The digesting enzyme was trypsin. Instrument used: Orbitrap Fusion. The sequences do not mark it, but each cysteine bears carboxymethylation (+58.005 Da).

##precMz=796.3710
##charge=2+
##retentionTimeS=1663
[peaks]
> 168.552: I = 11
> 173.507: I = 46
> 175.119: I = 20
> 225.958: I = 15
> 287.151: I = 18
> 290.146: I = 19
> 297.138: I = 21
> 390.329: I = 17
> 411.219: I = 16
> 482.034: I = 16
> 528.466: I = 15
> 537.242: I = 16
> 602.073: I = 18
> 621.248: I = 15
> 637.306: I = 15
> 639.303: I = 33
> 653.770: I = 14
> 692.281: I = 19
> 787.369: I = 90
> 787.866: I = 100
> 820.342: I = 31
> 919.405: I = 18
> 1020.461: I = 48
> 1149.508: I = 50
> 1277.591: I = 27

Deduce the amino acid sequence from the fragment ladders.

A neutral mass of 1590.727 Da follows from the precursor at m/z 796.3710 with charge 2+.

y series from the C-terminal end, starting value H2O + H+ (19.018):
y1 175.119: +156.101 = R
y2 290.146: +115.027 = D
y? 621.248: +331.102 = a stretch that the mass alone does not identify
y? 692.281: +71.033 = A
y? 820.342: +128.061 = Q
y? 919.405: +99.063 = V
y? 1020.461: +101.056 = T
y? 1149.508: +129.047 = E
y? 1277.591: +128.083 = K
Subtracting the last y ion from MH+: 314.14 = perhaps Q + W (order unknown)

From these steps alone: {314.14}KETVQA{331.102}DR.

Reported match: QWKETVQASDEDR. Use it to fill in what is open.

Gap 314.14 -> QW (314.138)
Gap 331.102 -> SDE (331.102)
The peptide's calculated mass is 1590.727 Da.

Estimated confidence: confident, 99%
Labelled peaks: y1 at 175.12 | a2 at 287.15 | y2 at 290.15 | b2-H2O at 297.14 | y5 at 621.25 | y11++ at 639.30 | y6 at 692.28 | precursor-H2O++ at 787.37 | precursor-NH3++ at 787.87 | y7 at 820.34 | y8 at 919.41 | y9 at 1020.46 | y10 at 1149.51 | y11 at 1277.59